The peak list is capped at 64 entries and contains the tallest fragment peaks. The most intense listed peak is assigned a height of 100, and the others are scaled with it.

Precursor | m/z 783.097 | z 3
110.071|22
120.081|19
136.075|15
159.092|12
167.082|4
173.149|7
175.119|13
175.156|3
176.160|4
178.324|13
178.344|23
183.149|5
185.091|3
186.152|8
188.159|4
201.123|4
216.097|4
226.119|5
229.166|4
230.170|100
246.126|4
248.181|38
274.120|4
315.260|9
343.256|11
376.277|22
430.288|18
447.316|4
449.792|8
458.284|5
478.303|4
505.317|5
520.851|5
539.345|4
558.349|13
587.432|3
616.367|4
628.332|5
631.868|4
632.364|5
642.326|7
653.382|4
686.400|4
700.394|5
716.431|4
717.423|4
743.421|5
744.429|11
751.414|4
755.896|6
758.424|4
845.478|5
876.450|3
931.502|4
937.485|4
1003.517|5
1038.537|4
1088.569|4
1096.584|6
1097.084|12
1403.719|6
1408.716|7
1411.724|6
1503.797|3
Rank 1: (+229.16)-LSWTQVSTEVQALNYK(+229.16) plus a sodium ion in place of a proton (+21.982 Da), site not determined [90%]
Annotation:
110.071|22 [unknown]
120.081|19 [unknown]
136.075|15 [Imm-Y]
159.092|12 [Imm-W]
167.082|4 [unknown]
173.149|7 [unknown]
175.119|13 [unknown]
175.156|3 [unknown]
176.160|4 [unknown]
178.324|13 [unknown]
178.344|23 [unknown]
183.149|5 [unknown]
185.091|3 [unknown]
186.152|8 [unknown]
188.159|4 [unknown]
201.123|4 [unknown]
216.097|4 [unknown]
226.119|5 [unknown]
229.166|4 [unknown]
230.170|100 [intact tag]
246.126|4 [unknown]
248.181|38 [unknown]
274.120|4 [unknown]
315.260|9 [a1]
343.256|11 [b1]
376.277|22 [y1]
430.288|18 [b2]
447.316|4 [unknown]
449.792|8 [unknown]
458.284|5 [unknown]
478.303|4 [unknown]
505.317|5 [unknown]
520.851|5 [unknown]
539.345|4 [y2]
558.349|13 [unknown]
587.432|3 [unknown]
616.367|4 [b3]
628.332|5 [unknown]
631.868|4 [unknown]
632.364|5 [unknown]
642.326|7 [unknown]
653.382|4 [y3]
686.400|4 [unknown]
700.394|5 [unknown]
716.431|4 [unknown]
717.423|4 [b4]
743.421|5 [unknown]
744.429|11 [unknown]
751.414|4 [unknown]
755.896|6 [unknown]
758.424|4 [unknown]
845.478|5 [b5]
876.450|3 [unknown]
931.502|4 [unknown]
937.485|4 [unknown]
1003.517|5 [unknown]
1038.537|4 [unknown]
1088.569|4 [unknown]
1096.584|6 [unknown]
1097.084|12 [unknown]
1403.719|6 [y10]
1408.716|7 [unknown]
1411.724|6 [unknown]
1503.797|3 [unknown]

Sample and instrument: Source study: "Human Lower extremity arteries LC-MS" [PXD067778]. Biological source: Homo sapiens. Conditions of this sample: material: lower extremity artery. Proteins were proteolysed with trypsin. MS instrument: TripleTOF 5600 | fragmentation: HCD.